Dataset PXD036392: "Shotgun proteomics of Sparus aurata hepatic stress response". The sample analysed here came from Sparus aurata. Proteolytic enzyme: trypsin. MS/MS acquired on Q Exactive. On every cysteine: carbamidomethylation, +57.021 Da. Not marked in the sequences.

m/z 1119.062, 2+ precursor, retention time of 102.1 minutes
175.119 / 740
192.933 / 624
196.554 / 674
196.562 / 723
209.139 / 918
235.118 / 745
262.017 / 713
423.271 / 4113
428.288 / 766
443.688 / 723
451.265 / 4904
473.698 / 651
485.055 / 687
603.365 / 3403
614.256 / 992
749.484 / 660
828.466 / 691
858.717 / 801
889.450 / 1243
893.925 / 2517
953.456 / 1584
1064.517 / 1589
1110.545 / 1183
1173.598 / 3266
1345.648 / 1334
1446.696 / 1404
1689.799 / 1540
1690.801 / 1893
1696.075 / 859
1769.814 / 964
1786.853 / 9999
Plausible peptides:
  ITVHPGWTGDLGNGNDIAIMR [90%]
Formula: C97H153N29O30S | Intensity explained: 82% | Backbone bonds with an ion: 8 of 20
Labelled peaks: 175.119 = y1 | 235.118 = int(HP) | 423.271 = a4 | 451.265 = b4 | 603.365 = y5 | 614.256 = int(PGWTGD) | 889.450 = y8 | 893.925 = y17 2+ | 953.456 = y18-H2O 2+ | 1064.517 = b10 | 1110.545 = precursor-NH3 2+ | 1173.598 = y11 | 1345.648 = y13 | 1446.696 = y14 | 1689.799 = y16 | 1690.801 = y16 isotope | 1769.814 = y17-NH3 | 1786.853 = y17